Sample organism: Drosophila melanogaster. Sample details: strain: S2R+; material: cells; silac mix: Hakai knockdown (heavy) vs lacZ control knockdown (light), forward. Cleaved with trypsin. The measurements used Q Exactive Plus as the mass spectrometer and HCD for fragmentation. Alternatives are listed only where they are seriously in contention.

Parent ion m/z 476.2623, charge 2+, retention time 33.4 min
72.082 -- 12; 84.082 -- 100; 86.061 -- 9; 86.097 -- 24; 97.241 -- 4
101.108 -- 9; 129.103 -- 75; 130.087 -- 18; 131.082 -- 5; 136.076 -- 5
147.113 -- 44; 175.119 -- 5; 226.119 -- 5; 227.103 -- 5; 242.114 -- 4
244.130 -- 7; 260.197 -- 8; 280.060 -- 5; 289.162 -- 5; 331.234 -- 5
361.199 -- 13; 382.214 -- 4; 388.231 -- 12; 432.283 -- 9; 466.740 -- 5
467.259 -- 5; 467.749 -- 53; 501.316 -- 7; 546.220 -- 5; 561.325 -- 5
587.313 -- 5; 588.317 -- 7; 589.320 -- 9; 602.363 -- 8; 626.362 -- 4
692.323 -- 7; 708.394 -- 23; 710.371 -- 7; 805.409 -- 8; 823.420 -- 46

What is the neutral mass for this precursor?
950.510 Da, where the mass equals 2 times (m/z − 1.00728).

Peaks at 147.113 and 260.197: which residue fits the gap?
The gap comes to 113.084. The residue that fits is leucine or isoleucine (L/I), residue mass 113.084.

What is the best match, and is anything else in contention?
KDFETALK [99%]

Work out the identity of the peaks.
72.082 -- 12 none; 84.082 -- 100 imm K-17; 86.061 -- 9 none; 86.097 -- 24 imm L/I; 97.241 -- 4 none
101.108 -- 9 a1; 129.103 -- 75 y1-18; 130.087 -- 18 y1-17; 131.082 -- 5 none; 136.076 -- 5 none
147.113 -- 44 y1; 175.119 -- 5 none; 226.119 -- 5 b2-18; 227.103 -- 5 b2-17; 242.114 -- 4 none
244.130 -- 7 b2; 260.197 -- 8 y2; 280.060 -- 5 none; 289.162 -- 5 none; 331.234 -- 5 y3
361.199 -- 13 none; 382.214 -- 4 none; 388.231 -- 12 none; 432.283 -- 9 y4; 466.740 -- 5 none
467.259 -- 5 p-18(2+); 467.749 -- 53 p-17(2+); 501.316 -- 7 none; 546.220 -- 5 none; 561.325 -- 5 y5
587.313 -- 5 none; 588.317 -- 7 none; 589.320 -- 9 none; 602.363 -- 8 none; 626.362 -- 4 none
692.323 -- 7 b6; 708.394 -- 23 y6; 710.371 -- 7 none; 805.409 -- 8 b7; 823.420 -- 46 y7

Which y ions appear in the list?
y1, y2, y3, y4, y5, y6 and y7.